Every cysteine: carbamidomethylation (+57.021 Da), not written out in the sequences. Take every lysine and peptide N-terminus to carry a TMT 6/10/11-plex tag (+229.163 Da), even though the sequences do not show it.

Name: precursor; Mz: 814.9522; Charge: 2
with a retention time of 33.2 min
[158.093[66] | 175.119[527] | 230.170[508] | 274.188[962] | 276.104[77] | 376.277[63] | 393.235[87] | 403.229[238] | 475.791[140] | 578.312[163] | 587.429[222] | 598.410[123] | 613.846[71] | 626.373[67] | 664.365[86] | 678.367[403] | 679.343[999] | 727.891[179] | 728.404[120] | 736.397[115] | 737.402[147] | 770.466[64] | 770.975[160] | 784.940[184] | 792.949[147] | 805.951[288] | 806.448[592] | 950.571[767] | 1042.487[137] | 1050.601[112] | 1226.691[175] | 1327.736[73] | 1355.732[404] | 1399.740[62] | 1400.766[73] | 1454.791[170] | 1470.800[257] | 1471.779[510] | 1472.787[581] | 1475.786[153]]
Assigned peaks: y5+ (679.343), y2+ (274.188), b4+ (950.571), precursor-NH3++ (806.448), y1+ (175.119), cleaved tag (230.170), b7+ (1355.732), b7++ (678.367), precursor-H2O++ (805.951), y3+ (403.229), b1+ (587.429), b6+ (1226.691), b8+ (1454.791), b4++ (475.791), y8+ (1042.487), a7+ (1327.736), b6++ (613.846), y1-NH3+ (158.093)
Assignment: KFTDFEEVR
Probability correct: 99%
Elemental formula: C69[13C]8H119N15[15N]2O21; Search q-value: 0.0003; Protein match: Dynamin-1 (Dnm1, P39053); Location: 90-98; Protein's organism: Mus musculus

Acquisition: Source species: Mus musculus. Sample details: material: brain; tmt mix: wobbler and wild type; fraction: 12. The digesting enzyme was trypsin. The spectra were recorded on Q Exactive.